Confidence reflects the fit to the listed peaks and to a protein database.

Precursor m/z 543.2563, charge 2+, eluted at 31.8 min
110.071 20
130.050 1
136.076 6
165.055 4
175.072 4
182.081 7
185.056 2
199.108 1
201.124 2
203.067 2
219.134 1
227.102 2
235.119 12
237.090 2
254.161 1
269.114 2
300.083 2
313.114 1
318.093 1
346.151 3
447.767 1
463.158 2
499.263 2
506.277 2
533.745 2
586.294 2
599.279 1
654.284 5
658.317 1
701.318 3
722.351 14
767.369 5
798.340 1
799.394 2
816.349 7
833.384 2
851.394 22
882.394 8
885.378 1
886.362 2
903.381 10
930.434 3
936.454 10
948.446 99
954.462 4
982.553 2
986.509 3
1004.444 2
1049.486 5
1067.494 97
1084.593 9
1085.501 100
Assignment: HPESERISM
Posterior probability: 99%
Mods: none | Calculated monoisotopic mass: 1084.4971 Da | Error: +0.8 ppm | Explained intensity: 58% | Bond coverage: 6 of 8 | Protein match: Spectrin beta chain, non-erythrocytic 1 (SPTBN1, Q01082) | Species: Homo sapiens | Residues the ladder does not order: S4-E5, R6-I7
Fragment annotation:
110.071,imm. H
235.119,b2
237.090,y2
346.151,b3-H2O
506.277,y4
599.279,internal-PESER
722.351,y6
833.384,y7-H2O
851.394,y7
930.434,y8-H2O
936.454,b8
948.446,y8
1085.501,precursor
Apparently also in the isolation window: DSDLRNDSY (2+), giving y1 182.081, b2 203.067, y2 269.114, b3 318.093, y5 654.284, b6 701.318, y6 767.369, b7 816.349, y7 882.394, b8 903.381

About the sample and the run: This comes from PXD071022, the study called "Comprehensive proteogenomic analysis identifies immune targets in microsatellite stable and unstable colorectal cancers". The sample was obtained from Homo sapiens. Recorded for this sample: material: primary tumor tissue (colon); clinical group: colorectal adenocarcinoma; extract: HLA class I peptides (W6/32 immunoprecipitation). The analysis was done without digesting the sample with a protease. For these measurements the instrument was Orbitrap Ascend.